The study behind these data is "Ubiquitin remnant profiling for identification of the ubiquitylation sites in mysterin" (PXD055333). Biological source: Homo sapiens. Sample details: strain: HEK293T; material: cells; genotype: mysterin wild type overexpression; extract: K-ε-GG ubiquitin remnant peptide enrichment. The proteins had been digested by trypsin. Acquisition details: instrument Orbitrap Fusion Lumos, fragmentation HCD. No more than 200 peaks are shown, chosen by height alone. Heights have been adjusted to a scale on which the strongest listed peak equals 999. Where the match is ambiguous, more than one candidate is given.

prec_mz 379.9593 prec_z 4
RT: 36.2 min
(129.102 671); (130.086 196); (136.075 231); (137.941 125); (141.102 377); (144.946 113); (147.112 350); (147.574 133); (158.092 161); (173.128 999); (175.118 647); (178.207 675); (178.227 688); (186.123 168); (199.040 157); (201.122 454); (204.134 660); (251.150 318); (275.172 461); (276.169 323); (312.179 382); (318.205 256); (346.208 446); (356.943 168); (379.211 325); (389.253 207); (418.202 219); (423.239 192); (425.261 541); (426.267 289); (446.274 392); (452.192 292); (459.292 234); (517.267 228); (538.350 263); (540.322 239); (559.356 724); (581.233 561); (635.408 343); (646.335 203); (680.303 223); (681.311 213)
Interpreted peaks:
m/z 175.118: y1 +R
m/z 312.179: y2 +H
m/z 425.261: y3 +I
m/z 538.350: y4 +I
m/z 635.408: y5 +P
m/z 318.205: y5++
m/z 251.150: b2 +LH
m/z 158.092: y1-NH3
m/z 426.267: y3 isotope
Sequence: LHQC[Carbamidomethyl]K[GG]TPIIHR, probability 99%
PTMs: carbamidomethylation on C4 and a diglycine remnant of ubiquitin on K5 | Elemental formula: C65H109N23O17S | Explained intensity: 22% | Bond coverage: 6 of 10 | Observed mass: 1515.808 Da